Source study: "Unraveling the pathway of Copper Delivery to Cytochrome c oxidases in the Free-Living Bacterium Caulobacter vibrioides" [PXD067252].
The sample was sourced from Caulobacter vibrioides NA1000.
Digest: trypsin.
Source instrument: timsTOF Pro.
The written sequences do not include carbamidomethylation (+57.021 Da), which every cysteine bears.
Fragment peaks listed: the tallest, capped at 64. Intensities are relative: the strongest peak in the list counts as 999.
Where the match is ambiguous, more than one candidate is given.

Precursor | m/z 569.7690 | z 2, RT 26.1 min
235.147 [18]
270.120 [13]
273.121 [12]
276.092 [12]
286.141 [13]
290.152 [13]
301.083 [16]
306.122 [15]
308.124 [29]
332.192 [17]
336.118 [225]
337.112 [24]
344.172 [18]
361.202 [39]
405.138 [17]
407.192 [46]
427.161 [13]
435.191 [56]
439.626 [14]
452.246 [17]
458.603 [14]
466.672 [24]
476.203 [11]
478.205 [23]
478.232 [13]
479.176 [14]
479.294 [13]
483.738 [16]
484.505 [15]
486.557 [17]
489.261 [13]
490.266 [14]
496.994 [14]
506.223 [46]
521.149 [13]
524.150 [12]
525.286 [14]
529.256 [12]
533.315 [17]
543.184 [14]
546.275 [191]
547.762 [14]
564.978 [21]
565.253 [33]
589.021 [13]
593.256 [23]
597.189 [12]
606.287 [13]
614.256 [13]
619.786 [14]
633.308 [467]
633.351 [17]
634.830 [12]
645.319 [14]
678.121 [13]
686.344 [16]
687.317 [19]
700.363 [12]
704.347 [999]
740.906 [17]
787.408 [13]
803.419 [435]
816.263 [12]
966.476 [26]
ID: DGYVASGQWR (prob. 99%)
Modifications: none; Matched intensity: 80%; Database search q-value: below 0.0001; Protein match: dTTP/UTP pyrophosphatase (CC_2342, Q9A5V5); Location: 139-148; Taxon: Caulobacter vibrioides; Precursor neutral mass: 1137.523 Da
Matched peaks:
361.202  y2
489.261  y3
546.275  y4
633.308  y5
704.347  y6
803.419  y7
966.476  y8
483.738  y8++
336.118  b3
435.191  b4
506.223  b5
593.256  b6
344.172  y2-NH3
529.256  y4-NH3
686.344  y6-H2O
687.317  y6-NH3
308.124  a3
407.192  a4
478.232  a5
273.121  SGQ internal